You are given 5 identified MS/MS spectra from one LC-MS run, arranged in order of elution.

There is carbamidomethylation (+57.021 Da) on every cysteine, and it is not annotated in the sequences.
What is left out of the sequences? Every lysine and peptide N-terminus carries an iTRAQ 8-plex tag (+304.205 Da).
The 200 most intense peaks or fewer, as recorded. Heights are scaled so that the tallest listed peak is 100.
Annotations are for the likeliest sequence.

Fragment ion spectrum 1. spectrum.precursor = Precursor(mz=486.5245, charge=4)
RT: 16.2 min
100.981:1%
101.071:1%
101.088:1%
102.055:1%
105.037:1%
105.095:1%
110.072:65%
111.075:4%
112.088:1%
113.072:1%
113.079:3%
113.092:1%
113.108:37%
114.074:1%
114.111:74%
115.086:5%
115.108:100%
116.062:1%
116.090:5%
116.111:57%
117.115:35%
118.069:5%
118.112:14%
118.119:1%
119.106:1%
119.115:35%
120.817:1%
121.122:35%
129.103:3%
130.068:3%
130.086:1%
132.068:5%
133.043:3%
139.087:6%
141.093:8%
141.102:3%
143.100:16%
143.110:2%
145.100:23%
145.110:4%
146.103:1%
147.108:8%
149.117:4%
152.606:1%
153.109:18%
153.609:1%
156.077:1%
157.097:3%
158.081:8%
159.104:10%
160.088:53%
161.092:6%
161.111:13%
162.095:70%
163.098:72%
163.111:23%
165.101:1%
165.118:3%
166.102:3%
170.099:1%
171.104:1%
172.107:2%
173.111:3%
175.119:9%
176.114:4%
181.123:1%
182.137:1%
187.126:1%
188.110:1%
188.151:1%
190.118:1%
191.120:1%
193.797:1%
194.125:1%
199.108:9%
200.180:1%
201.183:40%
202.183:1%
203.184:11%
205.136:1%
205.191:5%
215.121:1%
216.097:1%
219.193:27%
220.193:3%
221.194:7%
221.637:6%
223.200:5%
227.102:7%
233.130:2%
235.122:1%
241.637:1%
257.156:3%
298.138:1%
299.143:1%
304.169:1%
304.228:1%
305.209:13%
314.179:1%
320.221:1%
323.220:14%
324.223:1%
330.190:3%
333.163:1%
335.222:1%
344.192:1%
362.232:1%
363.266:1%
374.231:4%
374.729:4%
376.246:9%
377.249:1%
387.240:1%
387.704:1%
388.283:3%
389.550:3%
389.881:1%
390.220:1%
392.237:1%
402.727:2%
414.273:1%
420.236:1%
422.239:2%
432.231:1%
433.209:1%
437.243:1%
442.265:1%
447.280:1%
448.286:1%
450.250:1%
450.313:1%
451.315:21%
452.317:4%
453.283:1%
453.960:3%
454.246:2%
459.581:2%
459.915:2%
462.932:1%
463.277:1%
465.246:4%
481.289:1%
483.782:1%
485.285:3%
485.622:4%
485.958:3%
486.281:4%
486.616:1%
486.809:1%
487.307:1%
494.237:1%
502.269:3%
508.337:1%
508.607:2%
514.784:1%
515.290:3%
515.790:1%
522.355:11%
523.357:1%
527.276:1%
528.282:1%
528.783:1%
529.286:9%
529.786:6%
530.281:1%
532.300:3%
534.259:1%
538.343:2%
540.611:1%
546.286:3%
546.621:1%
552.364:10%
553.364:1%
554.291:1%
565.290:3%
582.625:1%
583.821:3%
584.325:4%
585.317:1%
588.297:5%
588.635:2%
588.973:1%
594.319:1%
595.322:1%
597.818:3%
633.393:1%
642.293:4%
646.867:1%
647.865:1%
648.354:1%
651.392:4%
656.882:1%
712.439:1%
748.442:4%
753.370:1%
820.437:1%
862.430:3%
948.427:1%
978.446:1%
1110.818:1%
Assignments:
451.315: y1 +K
522.355: y2 +A
651.392: y3 +E
748.442: y4 +P
374.729: y4++
465.246: b1 +C
529.286: b3++ +CK
597.818: b4++ +H
633.393: y3-H2O
437.243: a1
102.055: imm. E
110.072: imm. H
133.043: imm. C(cam)
305.209: intact tag
113.108: reporter
114.111: reporter
115.108: reporter
116.111: reporter
117.115: reporter
118.112: reporter
118.119: reporter
119.106: reporter
119.115: reporter
121.122: reporter
111.075: imm. H iso1
452.317: y1 iso1
523.357: y2 iso1
529.786: b3++ iso1
Call: CCKHPEAK at M+1
Conf.: 85%

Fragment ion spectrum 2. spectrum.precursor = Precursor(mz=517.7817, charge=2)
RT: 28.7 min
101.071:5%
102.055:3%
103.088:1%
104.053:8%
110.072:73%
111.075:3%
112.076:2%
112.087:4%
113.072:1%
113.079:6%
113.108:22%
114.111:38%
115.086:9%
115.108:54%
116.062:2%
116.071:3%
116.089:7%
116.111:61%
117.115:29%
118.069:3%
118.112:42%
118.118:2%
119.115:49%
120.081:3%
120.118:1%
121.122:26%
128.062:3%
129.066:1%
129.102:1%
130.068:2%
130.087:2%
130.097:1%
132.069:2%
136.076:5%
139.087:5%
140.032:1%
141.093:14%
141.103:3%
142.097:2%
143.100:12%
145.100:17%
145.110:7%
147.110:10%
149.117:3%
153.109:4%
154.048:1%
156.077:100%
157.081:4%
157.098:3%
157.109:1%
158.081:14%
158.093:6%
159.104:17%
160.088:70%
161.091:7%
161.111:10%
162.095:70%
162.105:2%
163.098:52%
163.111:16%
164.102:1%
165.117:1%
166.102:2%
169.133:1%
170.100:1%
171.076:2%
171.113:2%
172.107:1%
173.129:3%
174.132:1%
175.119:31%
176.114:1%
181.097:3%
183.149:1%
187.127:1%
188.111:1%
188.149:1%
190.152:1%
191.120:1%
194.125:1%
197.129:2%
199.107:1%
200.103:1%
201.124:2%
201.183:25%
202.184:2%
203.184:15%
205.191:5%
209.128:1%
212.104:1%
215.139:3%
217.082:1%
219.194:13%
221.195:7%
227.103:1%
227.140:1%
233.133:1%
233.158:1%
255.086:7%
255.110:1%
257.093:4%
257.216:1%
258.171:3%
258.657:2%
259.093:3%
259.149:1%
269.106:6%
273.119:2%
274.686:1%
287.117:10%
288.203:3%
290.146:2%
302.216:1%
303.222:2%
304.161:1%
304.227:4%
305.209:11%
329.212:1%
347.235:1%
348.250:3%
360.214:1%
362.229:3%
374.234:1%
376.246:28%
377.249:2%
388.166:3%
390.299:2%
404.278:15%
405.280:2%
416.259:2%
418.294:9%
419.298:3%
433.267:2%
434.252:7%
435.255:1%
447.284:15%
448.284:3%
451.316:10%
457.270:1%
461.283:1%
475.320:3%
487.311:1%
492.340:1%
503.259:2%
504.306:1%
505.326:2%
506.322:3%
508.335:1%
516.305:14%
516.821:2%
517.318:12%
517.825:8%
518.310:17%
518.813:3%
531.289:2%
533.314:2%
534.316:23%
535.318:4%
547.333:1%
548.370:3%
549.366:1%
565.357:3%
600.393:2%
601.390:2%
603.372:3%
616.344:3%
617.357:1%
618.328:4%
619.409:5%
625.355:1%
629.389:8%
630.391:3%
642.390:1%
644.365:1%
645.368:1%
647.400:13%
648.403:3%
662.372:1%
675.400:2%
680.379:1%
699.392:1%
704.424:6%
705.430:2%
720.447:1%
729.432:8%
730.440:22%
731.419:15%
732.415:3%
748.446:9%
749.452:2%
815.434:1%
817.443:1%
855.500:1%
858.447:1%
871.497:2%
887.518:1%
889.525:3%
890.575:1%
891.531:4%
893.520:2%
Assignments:
156.077: y1 +H
287.117: y2 +M
388.166: y3 +T
376.246: b1 +A
447.284: b2 +A
534.316: b3 +S
647.400: b4 +L
748.446: b5 +T
269.106: y2-H2O
629.389: b4-H2O
730.440: b5-H2O
348.250: a1
506.322: a3
619.409: a4
720.447: a5
104.053: imm. M
110.072: imm. H
305.209: intact tag
113.108: reporter
114.111: reporter
115.108: reporter
116.111: reporter
117.115: reporter
118.112: reporter
118.118: reporter
119.115: reporter
120.118: reporter
121.122: reporter
111.075: imm. H iso1
157.081: y1 iso1
377.249: b1 iso1
448.284: b2 iso1
535.318: b3 iso1
630.391: b4-H2O iso1
648.403: b4 iso1
749.452: b5 iso1
Call: AASLTMH
Conf.: 98%

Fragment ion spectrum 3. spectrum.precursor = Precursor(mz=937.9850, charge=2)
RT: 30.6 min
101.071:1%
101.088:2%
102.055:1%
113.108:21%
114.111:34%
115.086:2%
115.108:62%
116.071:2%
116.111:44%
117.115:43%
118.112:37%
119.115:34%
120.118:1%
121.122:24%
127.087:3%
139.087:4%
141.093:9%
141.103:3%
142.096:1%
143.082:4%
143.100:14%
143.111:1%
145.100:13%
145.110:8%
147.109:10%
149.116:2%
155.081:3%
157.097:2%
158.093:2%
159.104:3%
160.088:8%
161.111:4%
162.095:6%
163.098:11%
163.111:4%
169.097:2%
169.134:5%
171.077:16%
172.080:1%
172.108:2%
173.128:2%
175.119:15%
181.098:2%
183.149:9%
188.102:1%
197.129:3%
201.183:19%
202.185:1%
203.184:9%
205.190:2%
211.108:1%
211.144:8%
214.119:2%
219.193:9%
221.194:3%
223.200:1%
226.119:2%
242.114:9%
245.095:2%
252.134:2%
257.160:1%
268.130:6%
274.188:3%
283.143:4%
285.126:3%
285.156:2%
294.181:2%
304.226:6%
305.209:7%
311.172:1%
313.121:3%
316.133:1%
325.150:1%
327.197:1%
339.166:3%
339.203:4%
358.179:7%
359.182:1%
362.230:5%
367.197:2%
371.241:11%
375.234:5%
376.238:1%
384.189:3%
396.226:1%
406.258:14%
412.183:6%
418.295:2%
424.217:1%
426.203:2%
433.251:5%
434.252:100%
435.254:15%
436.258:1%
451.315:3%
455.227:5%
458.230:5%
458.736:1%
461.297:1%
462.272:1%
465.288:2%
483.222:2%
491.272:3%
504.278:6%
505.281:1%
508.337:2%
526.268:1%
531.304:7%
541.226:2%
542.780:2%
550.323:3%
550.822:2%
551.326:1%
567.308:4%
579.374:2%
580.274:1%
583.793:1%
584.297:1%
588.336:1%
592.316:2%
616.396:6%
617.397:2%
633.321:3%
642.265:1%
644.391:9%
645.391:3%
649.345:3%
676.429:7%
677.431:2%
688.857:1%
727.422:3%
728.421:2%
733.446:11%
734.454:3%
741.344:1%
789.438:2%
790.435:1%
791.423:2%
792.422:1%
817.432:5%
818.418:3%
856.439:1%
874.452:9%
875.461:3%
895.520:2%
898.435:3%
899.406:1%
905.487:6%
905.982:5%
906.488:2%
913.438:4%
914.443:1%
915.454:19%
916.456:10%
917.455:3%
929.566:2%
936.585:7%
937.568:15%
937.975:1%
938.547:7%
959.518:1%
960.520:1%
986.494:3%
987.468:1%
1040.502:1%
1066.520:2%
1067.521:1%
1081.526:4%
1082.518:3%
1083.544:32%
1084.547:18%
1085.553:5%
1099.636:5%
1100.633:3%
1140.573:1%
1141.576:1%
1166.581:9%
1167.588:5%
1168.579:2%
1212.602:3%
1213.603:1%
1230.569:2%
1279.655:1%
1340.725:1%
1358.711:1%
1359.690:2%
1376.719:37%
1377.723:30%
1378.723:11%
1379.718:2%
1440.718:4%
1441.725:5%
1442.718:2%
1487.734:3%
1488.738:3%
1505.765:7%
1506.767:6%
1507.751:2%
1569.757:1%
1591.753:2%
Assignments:
175.119: y1 +R
274.188: y2 +V
375.234: y3 +T
504.278: y4 +E
633.321: y5 +E
915.454: y8 +PGQ
458.230: y8++
986.494: y9 +A
1083.544: y10 +P
1230.569: y11 +M(ox)
1440.718: y13 +PI
434.252: b1 +E
531.304: b2 +P
644.391: b3 +I
791.423: b4 +M(ox)
959.518: b6 +PA
158.093: y1-NH3
257.160: y2-NH3
898.435: y8-NH3
1066.520: y10-NH3
1166.581: y11-CH4SO
1376.719: y13-CH4SO
895.520: b6-CH4SO
406.258: a1
616.396: a3
905.487: precursor-CH4SO++
226.119: int APG
316.133: int M(ox)PA
358.179: int PIM(ox)
412.183: int PGQE
526.268: int PIM(ox)PA
541.226: int PGQEE
580.274: int PAPGQE
101.071: imm. Q
102.055: imm. E
113.108: reporter
114.111: reporter
115.108: reporter
116.111: reporter
117.115: reporter
118.112: reporter
119.115: reporter
120.118: reporter
121.122: reporter
359.182: int PIM(ox) iso1
376.238: y3 iso1
435.254: b1 iso1
436.258: b1 iso2
458.736: y8++ iso1
505.281: y4 iso1
617.397: a3 iso1
645.391: b3 iso1
792.422: b4 iso1
905.982: precursor-CH4SO++ iso1
906.488: precursor-CH4SO++ iso2
916.456: y8 iso1
917.455: y8 iso2
960.520: b6 iso1
1067.521: y10-NH3 iso1
1084.547: y10 iso1
1085.553: y10 iso2
1167.588: y11-CH4SO iso1
1377.723: y13-CH4SO iso1
1378.723: y13-CH4SO iso2
1379.718: y13-CH4SO iso3
1441.725: y13 iso1
1442.718: y13 iso2
Call: EPIM(ox)PAPGQEETVR at M+1
Conf.: 99%

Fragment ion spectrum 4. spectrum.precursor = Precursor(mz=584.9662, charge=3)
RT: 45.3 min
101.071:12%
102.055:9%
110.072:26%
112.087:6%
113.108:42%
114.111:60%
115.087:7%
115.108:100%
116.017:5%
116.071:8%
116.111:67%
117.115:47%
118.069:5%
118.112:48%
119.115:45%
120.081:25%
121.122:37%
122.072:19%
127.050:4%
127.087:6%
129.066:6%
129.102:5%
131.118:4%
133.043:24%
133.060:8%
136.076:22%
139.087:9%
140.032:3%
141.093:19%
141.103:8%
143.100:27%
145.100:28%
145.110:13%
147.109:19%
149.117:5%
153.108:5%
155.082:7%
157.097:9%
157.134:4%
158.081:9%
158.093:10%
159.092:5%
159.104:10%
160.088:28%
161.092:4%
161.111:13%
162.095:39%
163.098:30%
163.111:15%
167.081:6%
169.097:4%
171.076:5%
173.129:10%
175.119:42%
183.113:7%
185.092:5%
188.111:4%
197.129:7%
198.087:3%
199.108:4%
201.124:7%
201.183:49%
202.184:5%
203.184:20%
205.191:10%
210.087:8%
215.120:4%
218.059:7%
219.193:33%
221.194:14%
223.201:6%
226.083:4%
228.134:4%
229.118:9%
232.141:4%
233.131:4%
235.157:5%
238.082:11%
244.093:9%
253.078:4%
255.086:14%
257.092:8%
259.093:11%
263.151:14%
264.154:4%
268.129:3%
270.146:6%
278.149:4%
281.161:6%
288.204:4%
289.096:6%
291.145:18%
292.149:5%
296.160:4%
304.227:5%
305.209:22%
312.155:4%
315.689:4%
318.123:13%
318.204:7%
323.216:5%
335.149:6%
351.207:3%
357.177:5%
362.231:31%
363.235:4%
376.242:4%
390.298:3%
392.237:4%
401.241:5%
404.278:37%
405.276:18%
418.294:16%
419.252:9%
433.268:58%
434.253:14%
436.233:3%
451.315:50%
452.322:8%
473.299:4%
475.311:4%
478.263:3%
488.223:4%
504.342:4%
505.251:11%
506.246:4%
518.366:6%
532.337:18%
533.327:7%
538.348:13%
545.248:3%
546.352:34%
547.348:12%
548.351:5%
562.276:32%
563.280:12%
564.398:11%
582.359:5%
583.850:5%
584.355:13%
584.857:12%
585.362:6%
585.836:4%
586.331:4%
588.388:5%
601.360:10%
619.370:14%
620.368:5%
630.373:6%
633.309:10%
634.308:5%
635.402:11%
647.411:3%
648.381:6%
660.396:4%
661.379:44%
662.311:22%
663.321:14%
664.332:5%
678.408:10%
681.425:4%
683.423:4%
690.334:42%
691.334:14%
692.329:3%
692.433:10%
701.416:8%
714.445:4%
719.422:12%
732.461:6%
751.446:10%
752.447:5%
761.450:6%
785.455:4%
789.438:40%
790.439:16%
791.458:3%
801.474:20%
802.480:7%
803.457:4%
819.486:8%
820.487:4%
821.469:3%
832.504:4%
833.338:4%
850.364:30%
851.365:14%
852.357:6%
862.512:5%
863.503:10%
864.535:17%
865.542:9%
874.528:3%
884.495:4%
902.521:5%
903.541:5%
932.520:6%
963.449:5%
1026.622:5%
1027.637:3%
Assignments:
175.119: y1 +R
335.149: y2 +C
505.251: y4 +GL
562.276: y5 +G
633.309: y6 +A
690.334: y7 +G
850.364: y8 +C
963.449: y9 +L
362.231: b1 +G
433.268: b2 +A
546.352: b3 +L
661.379: b4 +D
789.438: b5 +Q
902.521: b6 +L
158.093: y1-NH3
318.123: y2-NH3
488.223: y4-NH3
545.248: y5-NH3
833.338: y8-NH3
405.276: a2
518.366: a3
874.528: a6
228.134: int GGL
289.096: int CGA
357.177: int LDQ
101.071: imm. Q
112.087: imm. R-NH3
133.043: imm. C(cam)
305.209: intact tag
113.108: reporter
114.111: reporter
115.108: reporter
116.111: reporter
117.115: reporter
118.112: reporter
119.115: reporter
121.122: reporter
363.235: b1 iso1
563.280: y5 iso1
634.308: y6 iso1
691.334: y7 iso1
790.439: b5 iso1
851.365: y8 iso1
Call: GALDQLCGAGGLCR at M+1
Conf.: 99%

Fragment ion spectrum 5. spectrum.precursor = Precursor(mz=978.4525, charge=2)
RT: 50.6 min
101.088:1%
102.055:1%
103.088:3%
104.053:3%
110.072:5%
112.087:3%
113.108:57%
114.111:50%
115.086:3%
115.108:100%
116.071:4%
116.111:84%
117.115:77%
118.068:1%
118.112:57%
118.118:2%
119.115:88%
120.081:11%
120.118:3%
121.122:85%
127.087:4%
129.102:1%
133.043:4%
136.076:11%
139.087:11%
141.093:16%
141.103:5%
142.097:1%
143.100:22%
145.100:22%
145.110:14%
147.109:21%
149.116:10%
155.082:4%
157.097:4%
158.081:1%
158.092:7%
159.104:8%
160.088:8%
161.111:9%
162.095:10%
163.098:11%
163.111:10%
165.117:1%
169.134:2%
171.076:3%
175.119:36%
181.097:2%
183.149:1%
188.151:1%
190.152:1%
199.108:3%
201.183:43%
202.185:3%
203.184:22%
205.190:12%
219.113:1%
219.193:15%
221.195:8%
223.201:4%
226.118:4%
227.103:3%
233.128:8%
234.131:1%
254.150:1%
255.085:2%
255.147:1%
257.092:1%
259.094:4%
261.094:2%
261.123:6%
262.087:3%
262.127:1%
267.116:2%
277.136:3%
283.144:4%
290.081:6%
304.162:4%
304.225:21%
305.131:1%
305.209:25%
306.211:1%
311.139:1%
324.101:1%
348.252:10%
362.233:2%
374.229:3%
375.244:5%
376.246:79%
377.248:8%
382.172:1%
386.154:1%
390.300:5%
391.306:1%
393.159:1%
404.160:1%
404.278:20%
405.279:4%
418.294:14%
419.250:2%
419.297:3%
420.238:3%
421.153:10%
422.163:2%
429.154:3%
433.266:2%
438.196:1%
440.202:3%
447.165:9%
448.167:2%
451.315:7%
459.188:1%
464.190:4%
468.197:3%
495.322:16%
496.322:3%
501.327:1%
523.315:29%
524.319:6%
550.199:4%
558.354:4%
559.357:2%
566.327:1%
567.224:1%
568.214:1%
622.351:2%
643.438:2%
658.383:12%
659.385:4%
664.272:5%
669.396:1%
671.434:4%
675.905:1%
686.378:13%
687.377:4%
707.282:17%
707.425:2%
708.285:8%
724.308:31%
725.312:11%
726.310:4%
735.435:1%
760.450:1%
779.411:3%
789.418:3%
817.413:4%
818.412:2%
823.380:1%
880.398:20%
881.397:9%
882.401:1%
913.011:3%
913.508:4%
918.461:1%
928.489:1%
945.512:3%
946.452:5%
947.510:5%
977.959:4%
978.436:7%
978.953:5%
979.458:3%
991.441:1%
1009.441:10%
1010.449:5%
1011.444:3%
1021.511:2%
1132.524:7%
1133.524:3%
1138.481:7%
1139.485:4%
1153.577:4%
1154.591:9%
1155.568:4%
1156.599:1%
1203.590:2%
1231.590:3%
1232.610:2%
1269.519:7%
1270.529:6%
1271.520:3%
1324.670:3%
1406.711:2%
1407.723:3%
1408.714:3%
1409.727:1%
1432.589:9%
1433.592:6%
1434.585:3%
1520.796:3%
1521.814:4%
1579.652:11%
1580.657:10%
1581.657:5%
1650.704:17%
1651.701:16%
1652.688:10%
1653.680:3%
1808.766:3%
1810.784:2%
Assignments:
175.119: y1 +R
304.162: y2 +E
464.190: y3 +C
724.308: y5 +PY
823.380: y6 +V
880.398: y7 +G
1009.441: y8 +E
1138.481: y9 +E
1269.519: y10 +M
1432.589: y11 +Y
1579.652: y12 +F
376.246: b1 +A
523.315: b2 +F
686.378: b3 +Y
817.413: b4 +M
946.452: b5 +E
1132.524: b7 +EG
1231.590: b8 +V
158.092: y1-NH3
447.165: y3-NH3
707.282: y5-NH3
991.441: y8-H2O
348.252: a1
495.322: a2
658.383: a3
918.461: a5
1203.590: a8
254.150: int GVP
421.153: int PYC
102.055: imm. E
104.053: imm. M
112.087: imm. R-NH3
133.043: imm. C(cam)
136.076: imm. Y
305.209: intact tag
113.108: reporter
114.111: reporter
115.108: reporter
116.111: reporter
117.115: reporter
118.112: reporter
118.118: reporter
119.115: reporter
120.118: reporter
121.122: reporter
306.211: intact tag iso1
377.248: b1 iso1
448.167: y3-NH3 iso1
496.322: a2 iso1
524.319: b2 iso1
659.385: a3 iso1
687.377: b3 iso1
708.285: y5-NH3 iso1
725.312: y5 iso1
726.310: y5 iso2
818.412: b4 iso1
881.397: y7 iso1
882.401: y7 iso2
1010.449: y8 iso1
1011.444: y8 iso2
1133.524: b7 iso1
1139.485: y9 iso1
1270.529: y10 iso1
1433.592: y11 iso1
1434.585: y11 iso2
1580.657: y12 iso1
1581.657: y12 iso2
Call: AFYMEEGVPYCER at M+1
Conf.: 99%

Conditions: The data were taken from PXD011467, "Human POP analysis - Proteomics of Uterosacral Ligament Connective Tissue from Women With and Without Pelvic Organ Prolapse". Derived from Homo sapiens. The study looks for proteins that differ in uterosacral ligament connective tissue between women with pelvic organ prolapse and control women. Tissue from four prolapse patients and four controls was labelled with iTRAQ, and the labelled samples were pooled and analysed together; candidates were checked by western blot. Sample details: material: uterosacral ligament connective tissue. Digest: trypsin. Source instrument: Q Exactive.